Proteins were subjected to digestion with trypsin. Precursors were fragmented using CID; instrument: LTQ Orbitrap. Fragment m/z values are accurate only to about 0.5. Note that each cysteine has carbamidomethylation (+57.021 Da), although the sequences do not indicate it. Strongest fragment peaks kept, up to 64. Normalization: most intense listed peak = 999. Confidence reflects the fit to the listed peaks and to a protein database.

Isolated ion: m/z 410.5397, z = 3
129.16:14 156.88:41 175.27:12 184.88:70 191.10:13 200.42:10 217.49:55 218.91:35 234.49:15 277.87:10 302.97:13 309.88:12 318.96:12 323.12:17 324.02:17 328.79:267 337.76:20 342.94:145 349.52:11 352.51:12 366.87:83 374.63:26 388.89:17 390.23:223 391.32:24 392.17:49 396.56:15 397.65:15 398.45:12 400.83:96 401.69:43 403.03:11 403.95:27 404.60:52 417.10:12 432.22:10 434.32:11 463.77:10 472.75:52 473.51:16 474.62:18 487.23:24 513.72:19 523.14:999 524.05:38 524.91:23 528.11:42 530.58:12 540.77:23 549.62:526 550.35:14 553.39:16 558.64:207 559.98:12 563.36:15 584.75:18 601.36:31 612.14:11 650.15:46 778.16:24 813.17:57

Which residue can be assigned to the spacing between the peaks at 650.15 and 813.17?
The two peaks differ by 163.02; this matches tyrosine (Y), residue mass 163.06.

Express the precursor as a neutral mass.
1228.597 Da, where the mass equals 3 times (m/z − 1.00728).

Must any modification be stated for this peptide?
No reportable modification.

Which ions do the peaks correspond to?
184.88 is b2; 366.87 is y9-H2O+++; 404.60 is precursor-H2O+++; 472.75 is y7++; 523.14 is y8++; 528.11 is b9++; 549.62 is y9-H2O++; 558.64 is y9++; 650.15 is y5; 778.16 is b7-H2O; 813.17 is y6

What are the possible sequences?
LATMYSEMKR
Reliability: 0.99

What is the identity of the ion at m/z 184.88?
The ion at m/z 184.88 is b2, corresponding to the first 2 residues (LA), charge 1+.

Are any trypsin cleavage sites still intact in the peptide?
1, C-terminal to K9.

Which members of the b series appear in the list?
b2 and b9.

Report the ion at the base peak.
The ion observed at m/z 523.14 is y8++. It represents the last 8 residues (TMYSEMKR), charge 2+.